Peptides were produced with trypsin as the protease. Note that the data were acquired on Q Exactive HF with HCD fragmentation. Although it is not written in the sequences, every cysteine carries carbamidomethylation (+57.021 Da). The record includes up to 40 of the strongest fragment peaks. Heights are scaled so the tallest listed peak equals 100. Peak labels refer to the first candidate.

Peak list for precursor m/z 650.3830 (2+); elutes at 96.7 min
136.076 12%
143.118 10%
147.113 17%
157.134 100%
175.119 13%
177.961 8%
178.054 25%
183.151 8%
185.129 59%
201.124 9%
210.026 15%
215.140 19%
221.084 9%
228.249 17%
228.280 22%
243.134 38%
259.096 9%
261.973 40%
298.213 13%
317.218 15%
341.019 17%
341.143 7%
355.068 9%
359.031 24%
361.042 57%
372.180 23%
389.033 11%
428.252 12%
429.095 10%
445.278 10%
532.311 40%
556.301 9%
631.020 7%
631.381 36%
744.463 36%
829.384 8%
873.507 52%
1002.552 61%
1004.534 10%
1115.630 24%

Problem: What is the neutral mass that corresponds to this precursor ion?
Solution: The expression (m/z − 1.00728) × 2 evaluates to 1298.751 Da.

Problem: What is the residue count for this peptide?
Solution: 12 residues in total.

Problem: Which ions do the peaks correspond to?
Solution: y1 +K 147.113; y3 +GL 317.218; y4 +Q 445.278; y5 +S 532.311; y6 +V 631.381; y7 +L 744.463; y8 +E 873.507; y9 +E 1002.552; y10 +I 1115.630; b2 +AI 185.129; b3 +I 298.213; b5 +EE 556.301; y4-NH3 428.252; a2 157.134; int IE-CO 215.140; int IE 243.134; int EE 259.096; int IEE 372.180

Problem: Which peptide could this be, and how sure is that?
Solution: AIIEELVSQGLK (0.99)

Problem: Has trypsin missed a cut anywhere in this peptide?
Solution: No, none.

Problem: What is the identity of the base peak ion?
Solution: m/z: 157.134 | Ion: a2 | Description: the first 2 residues (AI), charge 1+, minus CO

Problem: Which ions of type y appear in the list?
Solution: y1, y3, y4, y5, y6, y7, y8, y9 and y10.

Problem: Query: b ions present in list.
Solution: b2, b3 and b5.